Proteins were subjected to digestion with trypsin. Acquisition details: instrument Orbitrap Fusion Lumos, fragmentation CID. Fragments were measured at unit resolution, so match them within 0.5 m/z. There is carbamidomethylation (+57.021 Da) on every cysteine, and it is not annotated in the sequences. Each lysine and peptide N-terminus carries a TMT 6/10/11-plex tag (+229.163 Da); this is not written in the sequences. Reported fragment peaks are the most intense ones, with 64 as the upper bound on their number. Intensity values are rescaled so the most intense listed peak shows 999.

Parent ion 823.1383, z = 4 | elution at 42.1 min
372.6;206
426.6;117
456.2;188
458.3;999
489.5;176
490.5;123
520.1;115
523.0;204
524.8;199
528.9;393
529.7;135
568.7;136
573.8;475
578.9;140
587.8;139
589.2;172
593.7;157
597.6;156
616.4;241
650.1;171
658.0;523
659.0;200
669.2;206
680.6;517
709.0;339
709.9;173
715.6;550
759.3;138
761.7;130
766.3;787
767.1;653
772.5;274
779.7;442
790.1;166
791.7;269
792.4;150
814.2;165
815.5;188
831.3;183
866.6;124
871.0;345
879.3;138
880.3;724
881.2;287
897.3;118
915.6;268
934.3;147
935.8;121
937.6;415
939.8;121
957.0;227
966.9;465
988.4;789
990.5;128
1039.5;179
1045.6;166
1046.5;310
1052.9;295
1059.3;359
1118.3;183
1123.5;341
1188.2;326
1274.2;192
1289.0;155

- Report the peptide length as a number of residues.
  A total of 25 residues.

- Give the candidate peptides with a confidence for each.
  VREEGDEEGEGDEAEDEEQRGPELK [very strong]

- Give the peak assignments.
  372.6,b4++
458.3,b6++
489.5,y2+
523.0,b7++
528.9,y7++
593.7,y8++
658.0,y9++
680.6,b10++
709.0,b11++
715.6,y4+
766.3,b12++
772.5,y5+
815.5,y12++
866.6,b14++
880.3,y13++
915.6,b6+
937.6,y14++
988.4,b16++
1052.9,b17++
1059.3,y17++
1123.5,y18++
1188.2,y19++
1274.2,y21++

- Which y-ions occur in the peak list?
  y2, y4, y5, y7, y8, y9, y12, y13, y14, y17, y18, y19 and y21.

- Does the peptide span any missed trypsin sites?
  2: after R2 and R20.

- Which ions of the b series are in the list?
  b4, b6, b7, b10, b11, b12, b14, b16 and b17.

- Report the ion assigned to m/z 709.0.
  Peak m/z 709.0 -> b11++: the first 11 residues (VREEGDEEGEG), charge 2+.